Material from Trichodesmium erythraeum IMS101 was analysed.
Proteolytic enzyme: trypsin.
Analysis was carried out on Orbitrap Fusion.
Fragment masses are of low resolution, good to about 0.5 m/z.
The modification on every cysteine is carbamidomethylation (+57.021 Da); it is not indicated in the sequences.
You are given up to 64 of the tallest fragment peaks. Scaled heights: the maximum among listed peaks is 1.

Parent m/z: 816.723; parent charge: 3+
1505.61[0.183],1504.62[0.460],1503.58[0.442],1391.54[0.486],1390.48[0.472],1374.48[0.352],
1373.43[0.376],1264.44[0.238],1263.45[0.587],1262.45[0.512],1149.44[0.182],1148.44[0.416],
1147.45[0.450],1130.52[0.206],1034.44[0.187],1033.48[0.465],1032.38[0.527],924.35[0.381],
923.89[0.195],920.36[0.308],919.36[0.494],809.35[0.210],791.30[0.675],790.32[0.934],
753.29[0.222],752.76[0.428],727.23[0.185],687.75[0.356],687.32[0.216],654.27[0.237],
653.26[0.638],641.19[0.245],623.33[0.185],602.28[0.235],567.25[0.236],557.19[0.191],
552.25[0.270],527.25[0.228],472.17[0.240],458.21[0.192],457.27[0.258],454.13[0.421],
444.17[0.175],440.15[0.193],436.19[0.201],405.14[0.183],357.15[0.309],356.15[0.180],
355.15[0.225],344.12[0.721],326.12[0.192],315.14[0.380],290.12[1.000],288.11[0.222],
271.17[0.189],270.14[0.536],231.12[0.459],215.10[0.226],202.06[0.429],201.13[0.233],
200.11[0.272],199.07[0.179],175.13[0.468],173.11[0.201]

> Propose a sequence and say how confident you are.
- SSISNITELLQDDLEHTFDDR, 99%

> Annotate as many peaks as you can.
ion	m/z
y1	175.13
y2	290.12
y3	405.14
y4	552.25
y5	653.26
y6	790.32
y7	919.36
y8	1032.38
y9	1147.45
y10	1262.45
y11	1390.48
y12	1503.58
y12²⁺	752.76
y13²⁺	809.35
y15²⁺	924.35
b3	288.11
b6	602.28
y9-NH3	1130.52
b3-H2O	270.14
b4-H2O	357.15
b5-NH3	472.17
y5 isotope	654.27
y7 isotope	920.36
y11 isotope	1391.54
y12 isotope	1504.62

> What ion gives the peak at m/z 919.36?
The peak at m/z 919.36 comes from y7, that is, the last 7 residues (EHTFDDR), charge 1+.

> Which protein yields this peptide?
Uncharacterized protein (Tery_3158, Q10ZN8), residues 54 to 74.

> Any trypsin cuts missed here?
No site was missed.

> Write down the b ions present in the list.
b3 and b6.